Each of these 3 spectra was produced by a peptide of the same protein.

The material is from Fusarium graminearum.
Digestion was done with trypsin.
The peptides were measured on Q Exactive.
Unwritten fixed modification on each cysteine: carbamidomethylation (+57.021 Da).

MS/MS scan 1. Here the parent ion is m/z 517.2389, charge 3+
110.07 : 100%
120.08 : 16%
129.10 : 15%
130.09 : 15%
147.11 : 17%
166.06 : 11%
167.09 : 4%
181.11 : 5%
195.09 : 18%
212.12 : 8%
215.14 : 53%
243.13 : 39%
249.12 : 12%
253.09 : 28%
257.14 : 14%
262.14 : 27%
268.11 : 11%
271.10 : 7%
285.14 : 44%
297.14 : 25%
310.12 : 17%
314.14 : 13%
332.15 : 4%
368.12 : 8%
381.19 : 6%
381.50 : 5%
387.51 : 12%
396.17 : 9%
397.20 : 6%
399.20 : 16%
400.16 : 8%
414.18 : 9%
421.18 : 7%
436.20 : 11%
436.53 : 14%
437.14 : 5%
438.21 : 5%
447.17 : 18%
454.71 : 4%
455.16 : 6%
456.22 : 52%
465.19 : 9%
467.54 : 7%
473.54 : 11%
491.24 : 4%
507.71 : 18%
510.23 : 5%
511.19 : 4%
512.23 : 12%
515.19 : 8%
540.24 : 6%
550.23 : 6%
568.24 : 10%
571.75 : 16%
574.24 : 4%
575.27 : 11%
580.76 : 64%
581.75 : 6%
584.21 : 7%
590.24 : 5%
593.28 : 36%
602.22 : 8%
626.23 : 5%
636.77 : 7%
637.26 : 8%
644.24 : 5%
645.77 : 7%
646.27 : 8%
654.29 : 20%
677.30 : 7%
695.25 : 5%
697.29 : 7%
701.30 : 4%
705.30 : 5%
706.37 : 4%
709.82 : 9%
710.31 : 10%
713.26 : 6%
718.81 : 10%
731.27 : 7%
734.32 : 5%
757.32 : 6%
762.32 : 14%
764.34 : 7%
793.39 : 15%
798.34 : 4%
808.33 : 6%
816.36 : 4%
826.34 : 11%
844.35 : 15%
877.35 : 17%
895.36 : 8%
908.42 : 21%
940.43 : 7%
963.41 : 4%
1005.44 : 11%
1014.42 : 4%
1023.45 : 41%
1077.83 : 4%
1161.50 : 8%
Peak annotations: [(147.11, "y1"), (262.14, "y2"), (399.20, "y3"), (456.22, "y4"), (593.28, "y5"), (297.14, "y5²⁺"), (706.37, "y6"), (793.39, "y7"), (397.20, "y7²⁺"), (908.42, "y8"), (454.71, "y8²⁺"), (1023.45, "y9"), (512.23, "y9²⁺"), (580.76, "y10²⁺"), (387.51, "y10³⁺"), (654.29, "y11²⁺"), (436.53, "y11³⁺"), (718.81, "y12²⁺"), (243.13, "b2"), (757.32, "b6"), (844.35, "b7"), (129.10, "y1-H2O"), (130.09, "y1-NH3"), (381.19, "y3-H2O"), (438.21, "y4-H2O"), (575.27, "y5-H2O"), (1005.44, "y9-H2O"), (571.75, "y10-H2O²⁺"), (709.82, "y12-H2O²⁺"), (826.34, "b7-H2O"), (215.14, "a2"), (816.36, "a7"), (167.09, "int(HG-CO)"), (195.09, "int(HG)"), (253.09, "int(HD)"), (257.14, "int(FH-CO)"), (285.14, "int(FH)"), (310.12, "int(GHD)"), (368.12, "int(HDD)"), (396.17, "int(EFH-H2O)"), (400.16, "int(FHD)"), (414.18, "int(EFH)"), (447.17, "int(HGHD)"), (455.16, "int(HDDS)"), (515.19, "int(FHDD)"), (110.07, "H immonium"), (120.08, "F immonium"), (710.31, "y12-H2O²⁺ isotope")]
Best hit: IEFHDDSIHGHDK
Assignment confidence: very strong

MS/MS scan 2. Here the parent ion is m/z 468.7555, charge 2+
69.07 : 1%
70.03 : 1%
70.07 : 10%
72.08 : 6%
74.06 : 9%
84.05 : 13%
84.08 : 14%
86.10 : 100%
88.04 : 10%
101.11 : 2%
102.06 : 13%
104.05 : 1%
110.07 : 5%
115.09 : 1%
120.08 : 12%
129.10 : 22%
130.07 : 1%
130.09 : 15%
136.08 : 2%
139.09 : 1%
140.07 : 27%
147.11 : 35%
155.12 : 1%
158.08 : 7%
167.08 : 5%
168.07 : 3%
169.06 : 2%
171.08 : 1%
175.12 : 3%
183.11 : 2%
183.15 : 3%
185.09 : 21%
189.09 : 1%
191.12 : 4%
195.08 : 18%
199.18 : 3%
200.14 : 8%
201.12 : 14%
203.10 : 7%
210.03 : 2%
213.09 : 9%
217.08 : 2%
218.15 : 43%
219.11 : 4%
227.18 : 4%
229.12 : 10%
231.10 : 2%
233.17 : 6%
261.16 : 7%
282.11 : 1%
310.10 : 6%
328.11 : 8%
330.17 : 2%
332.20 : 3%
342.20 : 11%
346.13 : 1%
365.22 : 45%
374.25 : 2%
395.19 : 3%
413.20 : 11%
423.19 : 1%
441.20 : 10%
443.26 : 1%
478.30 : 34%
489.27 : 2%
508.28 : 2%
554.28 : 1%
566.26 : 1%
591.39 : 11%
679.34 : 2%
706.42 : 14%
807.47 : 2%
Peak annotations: [(147.11, "y1"), (218.15, "y2"), (365.22, "y3"), (478.30, "y4"), (591.39, "y5"), (706.42, "y6"), (231.10, "b2"), (346.13, "b3"), (129.10, "y1-H2O"), (130.09, "y1-NH3"), (200.14, "y2-H2O"), (201.12, "y2-NH3"), (213.09, "b2-H2O"), (328.11, "b3-H2O"), (441.20, "b4-H2O"), (554.28, "b5-H2O"), (102.06, "a1"), (203.10, "a2"), (189.09, "int(TD-CO)"), (191.12, "int(FA-CO)"), (199.18, "int(LL-CO)"), (217.08, "int(TD)"), (219.11, "int(FA)"), (227.18, "int(LL)"), (229.12, "int(DL)"), (233.17, "int(LF-CO)"), (261.16, "int(LF)"), (330.17, "int(TDL)"), (332.20, "int(LFA)"), (342.20, "int(DLL)"), (374.25, "int(LLF)"), (489.27, "int(DLLF)"), (74.06, "T immonium"), (84.05, "E-H2O immonium"), (84.08, "K-NH3 immonium"), (86.10, "L/I immonium"), (88.04, "D immonium"), (101.11, "K immonium"), (120.08, "F immonium")]
Best hit: ETDLLFAK
Assignment confidence: very strong

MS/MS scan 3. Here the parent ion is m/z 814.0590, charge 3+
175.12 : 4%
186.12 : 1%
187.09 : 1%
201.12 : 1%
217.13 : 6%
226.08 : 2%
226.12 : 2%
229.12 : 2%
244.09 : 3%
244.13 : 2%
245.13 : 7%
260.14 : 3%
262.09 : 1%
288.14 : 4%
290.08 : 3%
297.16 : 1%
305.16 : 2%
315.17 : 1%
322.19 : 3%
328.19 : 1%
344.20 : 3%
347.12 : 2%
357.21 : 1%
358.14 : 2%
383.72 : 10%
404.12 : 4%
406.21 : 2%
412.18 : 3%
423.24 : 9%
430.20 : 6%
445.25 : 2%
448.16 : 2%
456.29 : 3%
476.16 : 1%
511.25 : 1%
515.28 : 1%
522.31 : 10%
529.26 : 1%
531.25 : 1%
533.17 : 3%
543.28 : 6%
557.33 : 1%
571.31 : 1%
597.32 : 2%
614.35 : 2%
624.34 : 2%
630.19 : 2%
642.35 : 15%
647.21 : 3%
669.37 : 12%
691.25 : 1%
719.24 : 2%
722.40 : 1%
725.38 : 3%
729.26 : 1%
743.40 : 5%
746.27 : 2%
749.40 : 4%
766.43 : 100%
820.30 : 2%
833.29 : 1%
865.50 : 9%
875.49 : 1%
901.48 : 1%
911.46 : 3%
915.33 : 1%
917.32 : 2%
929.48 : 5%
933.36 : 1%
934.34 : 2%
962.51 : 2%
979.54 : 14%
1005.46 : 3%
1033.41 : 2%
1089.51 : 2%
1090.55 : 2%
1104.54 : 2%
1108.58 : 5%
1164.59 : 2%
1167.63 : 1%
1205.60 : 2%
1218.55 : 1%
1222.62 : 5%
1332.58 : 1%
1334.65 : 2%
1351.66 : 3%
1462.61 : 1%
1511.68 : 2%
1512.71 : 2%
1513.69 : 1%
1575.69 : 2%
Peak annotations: [(175.12, "y1"), (322.19, "y2"), (423.24, "y3"), (522.31, "y4"), (669.37, "y5"), (766.43, "y6"), (383.72, "y6²⁺"), (865.50, "y7"), (979.54, "y8"), (1108.58, "y9"), (1222.62, "y10"), (1351.66, "y11"), (315.17, "b3"), (430.20, "b4"), (543.28, "b5"), (642.35, "b6"), (743.40, "b7"), (929.48, "b8"), (1089.51, "b9"), (1218.55, "b10"), (1332.58, "b11"), (1575.69, "b13"), (305.16, "y2-NH3"), (406.21, "y3-NH3"), (749.40, "y6-NH3"), (962.51, "y8-NH3"), (1205.60, "y10-NH3"), (297.16, "b3-H2O"), (412.18, "b4-H2O"), (624.34, "b6-H2O"), (725.38, "b7-H2O"), (911.46, "b8-H2O"), (515.28, "a5"), (614.35, "a6"), (901.48, "a8"), (201.12, "int(VT)"), (217.13, "int(PF-CO)"), (226.08, "int(EN-H2O)"), (229.12, "int(DL)"), (244.09, "int(EN)"), (244.13, "int(DK)"), (245.13, "int(PF)"), (260.14, "int(TW-CO)"), (262.09, "int(CE-CO)"), (288.14, "int(TW)"), (290.08, "int(CE)"), (328.19, "int(DLV)"), (344.20, "int(VPF)"), (347.12, "int(WC)"), (357.21, "int(KDL)"), (358.14, "int(NEN)"), (404.12, "int(CEN)"), (445.25, "int(PFVT)"), (448.16, "int(TWC)"), (456.29, "int(KDLV)"), (476.16, "int(WCE)"), (533.17, "int(CENE)")]
Best hit: ADKDLVTWCENENVPFVTFR
Assignment confidence: very strong

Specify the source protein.
Phosphoserine phosphatase (FUG_LOCUS511569, A0A2H3FYT3, Gibberella zeae).

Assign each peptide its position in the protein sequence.
IEFHDDSIHGHDK (153-165), ETDLLFAK (196-203), ADKDLVTWCENENVPFVTFR (204-223).

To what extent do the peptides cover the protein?
That is 41 of 250 residues, so 16%.